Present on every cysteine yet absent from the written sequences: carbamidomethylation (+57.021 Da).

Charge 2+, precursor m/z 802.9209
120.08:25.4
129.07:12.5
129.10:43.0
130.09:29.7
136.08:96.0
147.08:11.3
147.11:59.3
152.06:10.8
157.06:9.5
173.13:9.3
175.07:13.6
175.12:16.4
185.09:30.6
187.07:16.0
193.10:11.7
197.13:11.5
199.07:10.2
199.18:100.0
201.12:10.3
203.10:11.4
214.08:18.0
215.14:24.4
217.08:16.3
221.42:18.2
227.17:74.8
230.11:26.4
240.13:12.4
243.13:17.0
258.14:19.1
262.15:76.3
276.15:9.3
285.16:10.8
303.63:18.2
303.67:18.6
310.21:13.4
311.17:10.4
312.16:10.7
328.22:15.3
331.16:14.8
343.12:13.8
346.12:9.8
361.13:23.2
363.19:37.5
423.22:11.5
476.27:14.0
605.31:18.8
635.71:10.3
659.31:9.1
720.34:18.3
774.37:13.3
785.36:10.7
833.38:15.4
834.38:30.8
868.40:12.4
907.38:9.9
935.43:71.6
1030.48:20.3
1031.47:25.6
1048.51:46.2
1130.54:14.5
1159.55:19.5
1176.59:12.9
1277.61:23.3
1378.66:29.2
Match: ILTTQLTNDELSEK
Confidence in the match: 99%
Modified residues: none
Monoisotopic mass: 1603.8305 Da
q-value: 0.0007
Species: Homo sapiens
Measured neutral mass: 1603.827 Da
Termini: one end was not made by the enzyme
Order not shown by the fragments: none
Labelled peaks: 129.10 (y1-H2O); 130.09 (y1-NH3); 147.11 (y1); 173.13 (internal LS-CO); 185.09 (internal TT-H2O); 197.13 (internal LT-H2O); 199.18 (a2); 201.12 (internal LS); 203.10 (internal TT); 215.14 (internal LT); 217.08 (internal SE); 227.17 (b2); 230.11 (internal TQ); 243.13 (internal EL); 258.14 (y2-H2O); 276.15 (y2); 310.21 (b3-H2O); 328.22 (b3); 363.19 (y3); 476.27 (y4); 605.31 (y5); 720.34 (y6); 834.38 (y7); 935.43 (y8); 1031.47 (y9-NH3); 1048.51 (y9); 1159.55 (y10-NH3); 1176.59 (y10); 1277.61 (y11); 1378.66 (y12)

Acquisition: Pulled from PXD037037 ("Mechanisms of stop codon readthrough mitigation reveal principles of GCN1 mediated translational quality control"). Organisms in this study: Caenorhabditis elegans and Homo sapiens. The digestion used trypsin. Which instrument and fragmentation? Q Exactive HF and HCD.